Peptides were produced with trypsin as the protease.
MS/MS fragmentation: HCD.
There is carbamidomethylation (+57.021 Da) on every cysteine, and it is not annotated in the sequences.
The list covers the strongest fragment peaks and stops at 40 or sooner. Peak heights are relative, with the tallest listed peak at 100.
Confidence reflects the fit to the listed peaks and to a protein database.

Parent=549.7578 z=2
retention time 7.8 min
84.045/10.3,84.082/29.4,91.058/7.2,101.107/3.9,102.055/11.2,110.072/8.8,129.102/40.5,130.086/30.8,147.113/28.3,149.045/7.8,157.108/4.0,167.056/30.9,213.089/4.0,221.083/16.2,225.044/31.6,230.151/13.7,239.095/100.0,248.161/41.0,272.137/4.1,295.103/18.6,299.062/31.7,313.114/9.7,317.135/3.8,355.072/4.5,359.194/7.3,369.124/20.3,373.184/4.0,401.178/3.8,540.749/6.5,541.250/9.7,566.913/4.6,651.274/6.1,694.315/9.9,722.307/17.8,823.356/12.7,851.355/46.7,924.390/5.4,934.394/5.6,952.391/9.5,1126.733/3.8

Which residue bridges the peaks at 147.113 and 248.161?
The gap is 101.048, which matches threonine (T), residue mass 101.048.

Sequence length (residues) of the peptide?
Length: 9 residues.

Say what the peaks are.
147.11,y1 +K
248.16,y2 +T
272.14,b2 +RD
401.18,b3 +E
651.27,b5 +YS
722.31,b6 +A
851.36,b7 +E
129.10,y1-H2O
130.09,y1-NH3
230.15,y2-H2O
359.19,y3-H2O
924.39,y8-H2O
317.14,b5-H2O++
934.39,b8-H2O
373.18,a3
694.32,a6
823.36,a7
540.75,parent-H2O++
541.25,parent-NH3++
84.05,imm E-H2O
84.08,imm K-NH3
101.11,imm K
102.06,imm E

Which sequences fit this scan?
* RDEYSAETK, 99%

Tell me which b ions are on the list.
b2, b3, b5, b6 and b7.

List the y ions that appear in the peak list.
y1 and y2.

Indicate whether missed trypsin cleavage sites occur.
Missed after R1; count 1.

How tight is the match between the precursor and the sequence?
The error is +1.9 ppm relative to the theoretical m/z of 549.7567.